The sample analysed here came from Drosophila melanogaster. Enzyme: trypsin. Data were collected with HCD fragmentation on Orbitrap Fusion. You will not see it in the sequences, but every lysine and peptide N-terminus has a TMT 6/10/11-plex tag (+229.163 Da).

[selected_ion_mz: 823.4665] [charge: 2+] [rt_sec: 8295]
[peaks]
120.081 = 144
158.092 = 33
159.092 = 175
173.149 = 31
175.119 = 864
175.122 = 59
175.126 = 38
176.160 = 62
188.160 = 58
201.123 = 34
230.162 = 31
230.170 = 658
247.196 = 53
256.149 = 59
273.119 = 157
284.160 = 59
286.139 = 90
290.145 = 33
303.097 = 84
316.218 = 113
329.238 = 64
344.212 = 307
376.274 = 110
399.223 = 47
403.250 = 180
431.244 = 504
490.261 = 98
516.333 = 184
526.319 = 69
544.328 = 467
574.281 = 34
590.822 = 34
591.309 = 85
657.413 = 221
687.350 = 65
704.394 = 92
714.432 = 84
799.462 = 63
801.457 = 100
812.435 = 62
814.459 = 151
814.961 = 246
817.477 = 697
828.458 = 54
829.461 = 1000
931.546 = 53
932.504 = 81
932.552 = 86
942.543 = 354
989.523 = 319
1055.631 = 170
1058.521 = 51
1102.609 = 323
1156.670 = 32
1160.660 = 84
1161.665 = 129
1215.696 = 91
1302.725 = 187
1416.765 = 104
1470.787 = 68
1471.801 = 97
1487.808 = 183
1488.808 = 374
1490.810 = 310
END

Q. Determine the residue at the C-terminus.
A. Arginine, symbol R.

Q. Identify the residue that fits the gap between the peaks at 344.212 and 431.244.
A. The spacing comes out at 87.032. That corresponds to serine (S), residue mass 87.032.

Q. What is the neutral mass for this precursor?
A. Taking the proton mass 1.00728 off the m/z and then multiplying by 2 gives 1644.918 Da.

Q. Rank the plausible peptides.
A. NSILGDILTSIDR [0.99]

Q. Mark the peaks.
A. {"829.461": "b6", "175.119": "y1", "817.477": "y7", "230.170": "tag ion", "431.244": "b2", "544.328": "b3", "942.543": "b7", "1102.609": "y10", "989.523": "y9", "344.212": "b1", "814.961": "precursor-NH3^2", "657.413": "b4", "1302.725": "y12", "516.333": "a3", "403.250": "a2", "1055.631": "b8", "273.119": "y2-NH3", "814.459": "precursor-H2O^2", "316.218": "a1", "490.261": "y4", "704.394": "y6", "1215.696": "y11", "286.139": "int(LGD)", "591.309": "y5", "714.432": "b5", "932.504": "y8", "526.319": "b3-H2O", "799.462": "y7-H2O", "812.435": "b6-NH3", "399.223": "int(ILGD)", "201.123": "int(SI)", "574.281": "y5-NH3", "158.092": "y1-NH3", "290.145": "y2", "1156.670": "b9"}

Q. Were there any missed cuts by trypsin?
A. No.

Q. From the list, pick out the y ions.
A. y1, y2, y4, y5, y6, y7, y8, y9, y10, y11 and y12.